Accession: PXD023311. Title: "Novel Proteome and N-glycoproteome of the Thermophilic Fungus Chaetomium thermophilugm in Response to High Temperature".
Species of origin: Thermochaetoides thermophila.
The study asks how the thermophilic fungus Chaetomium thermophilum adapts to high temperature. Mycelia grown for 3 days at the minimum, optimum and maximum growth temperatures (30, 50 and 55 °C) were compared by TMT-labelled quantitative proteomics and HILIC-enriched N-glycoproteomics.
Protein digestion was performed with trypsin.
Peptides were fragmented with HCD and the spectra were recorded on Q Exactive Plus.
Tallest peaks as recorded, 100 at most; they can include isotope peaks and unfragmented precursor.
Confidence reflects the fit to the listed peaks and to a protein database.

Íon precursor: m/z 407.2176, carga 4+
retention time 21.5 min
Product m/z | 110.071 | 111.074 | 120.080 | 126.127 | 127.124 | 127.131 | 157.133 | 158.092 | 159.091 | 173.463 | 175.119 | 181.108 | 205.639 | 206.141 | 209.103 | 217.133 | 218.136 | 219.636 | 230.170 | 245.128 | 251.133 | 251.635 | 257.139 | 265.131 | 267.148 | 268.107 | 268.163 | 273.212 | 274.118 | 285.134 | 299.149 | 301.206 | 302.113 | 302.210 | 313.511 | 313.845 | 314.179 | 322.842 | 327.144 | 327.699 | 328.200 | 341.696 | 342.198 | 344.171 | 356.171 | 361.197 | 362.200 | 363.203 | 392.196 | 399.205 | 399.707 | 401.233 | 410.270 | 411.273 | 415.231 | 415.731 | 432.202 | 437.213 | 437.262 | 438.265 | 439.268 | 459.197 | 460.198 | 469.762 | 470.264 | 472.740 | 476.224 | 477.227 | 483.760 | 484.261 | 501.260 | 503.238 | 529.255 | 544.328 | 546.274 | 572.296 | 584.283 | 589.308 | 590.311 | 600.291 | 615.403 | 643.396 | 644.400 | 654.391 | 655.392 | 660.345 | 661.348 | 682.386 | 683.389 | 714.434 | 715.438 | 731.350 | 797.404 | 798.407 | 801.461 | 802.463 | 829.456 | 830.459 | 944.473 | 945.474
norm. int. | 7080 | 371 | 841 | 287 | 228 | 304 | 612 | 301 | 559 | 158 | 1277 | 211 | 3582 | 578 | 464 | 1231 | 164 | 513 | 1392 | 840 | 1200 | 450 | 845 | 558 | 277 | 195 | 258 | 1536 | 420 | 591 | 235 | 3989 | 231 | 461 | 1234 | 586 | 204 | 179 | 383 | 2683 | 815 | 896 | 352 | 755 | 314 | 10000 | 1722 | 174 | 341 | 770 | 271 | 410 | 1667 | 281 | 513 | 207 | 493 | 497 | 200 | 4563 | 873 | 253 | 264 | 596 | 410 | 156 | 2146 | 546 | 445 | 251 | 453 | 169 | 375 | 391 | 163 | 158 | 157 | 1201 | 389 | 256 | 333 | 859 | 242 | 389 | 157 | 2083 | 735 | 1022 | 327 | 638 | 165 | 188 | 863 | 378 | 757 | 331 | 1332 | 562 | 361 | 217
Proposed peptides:
- (+229.16)-AHPFFHAIDWR (prob. 99%)
Theoretical neutral mass: 1624.8466 Da
Bonds covered: 10 of 10
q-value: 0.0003
Protein: non-specific serine/threonine protein kinase (CTHT_0035130, G0S6P6)
Observed mass: 1624.841 Da
Residues the ladder does not order: none
Marked peaks:
361.197 → y2+
110.071 → immonium H
438.265 → b2+
301.206 → b1+
476.224 → y3+
660.345 → y5+
362.200 → y2+ M+1
410.270 → a2+
273.212 → a1+
230.170 → tag ion
829.456 → b5+
175.119 → y1+
217.133 → internal-PF-CO
589.308 → y4+
682.386 → b4+
341.696 → b4++
439.268 → b2+ M+1
797.404 → y6+
257.139 → internal-FH-CO
120.080 → immonium F
245.128 → internal-PF
399.205 → y6++
801.461 → a5+
344.171 → y2-NH3+
661.348 → y5+ M+1
285.134 → internal-FH
830.459 → b5+ M+1
159.091 → immonium W
477.227 → y3+ M+1
415.231 → b5++
219.636 → b2++
437.213 → internal-HAID
432.202 → internal-FFH
209.103 → internal-HA
302.210 → b1+ M+1
483.760 → b6++
274.118 → internal-DW-CO
590.311 → y4+ M+1
654.391 → a4+
798.407 → y6+ M+1
529.255 → internal-HPFF
111.074 → immonium H M+1
944.473 → y7+
342.198 → b4++ M+1
392.196 → internal-PFF
802.463 → a5+ M+1
683.389 → b4+ M+1
356.171 → internal-FHA
127.131 → reporter
158.092 → y1-NH3+
126.127 → reporter
411.273 → a2+ M+1
399.707 → y6++ M+1
268.163 → b3++
600.291 → internal-PFFHA
459.197 → y3-NH3+
484.261 → b6++ M+1
302.113 → internal-DW
127.124 → reporter
945.474 → y7+ M+1
181.108 → internal-HA-CO
415.731 → b5++ M+1
322.842 → b6+++
363.203 → y2+ M+2
503.238 → internal-FFHA
218.136 → internal-PF-CO M+1
546.274 → y8++
655.392 → a4+ M+1
472.740 → y7++